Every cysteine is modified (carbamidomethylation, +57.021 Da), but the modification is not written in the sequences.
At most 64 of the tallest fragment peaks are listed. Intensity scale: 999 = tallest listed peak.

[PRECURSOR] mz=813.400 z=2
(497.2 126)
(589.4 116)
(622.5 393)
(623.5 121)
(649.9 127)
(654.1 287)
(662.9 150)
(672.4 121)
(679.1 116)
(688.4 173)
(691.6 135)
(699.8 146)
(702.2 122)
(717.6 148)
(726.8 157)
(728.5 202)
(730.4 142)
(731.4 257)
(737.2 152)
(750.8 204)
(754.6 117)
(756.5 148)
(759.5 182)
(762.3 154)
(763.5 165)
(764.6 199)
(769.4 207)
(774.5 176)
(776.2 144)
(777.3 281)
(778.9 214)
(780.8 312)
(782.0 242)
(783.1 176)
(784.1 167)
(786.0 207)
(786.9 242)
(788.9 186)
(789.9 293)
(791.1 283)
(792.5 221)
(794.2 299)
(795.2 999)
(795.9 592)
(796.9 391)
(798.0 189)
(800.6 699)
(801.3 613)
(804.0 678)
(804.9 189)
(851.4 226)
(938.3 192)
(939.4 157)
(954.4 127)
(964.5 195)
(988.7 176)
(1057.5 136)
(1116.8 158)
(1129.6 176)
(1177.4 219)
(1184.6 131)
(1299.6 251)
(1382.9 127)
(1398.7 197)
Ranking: {"VQVDGYLYQDNGVR": "very likely"}
PTMs: none
Calculated mass: 1624.7845 Da
Intensity explained: 14%
Cleavages seen: 6 of 13
From protein: Uncharacterized protein (KP509_24G066300, A0A8T2RW13)
Residues: 286-299
Species: Ceratopteris richardii
Neutral mass: 1624.785 Da
Residues whose order the peaks leave open: V1-Q2, G5-Y6, Q9-R14
Peak labels:
y6	688.4
y7 +Y	851.4
y8 +L	964.5
y10 +GY	1184.6
y11 +D	1299.6
y12 +V	1398.7
b8	938.3
p-H2O++	804.0

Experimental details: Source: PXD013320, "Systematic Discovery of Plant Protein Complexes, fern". The sample originates from Ceratopteris richardii. Recorded for this sample: run type: fraction series; material: frond extract; extract: native extract, size exclusion chromatography. The peptides come from proteins digested with trypsin. Data acquired on Orbitrap Fusion. Fragment tolerance: 0.5 m/z.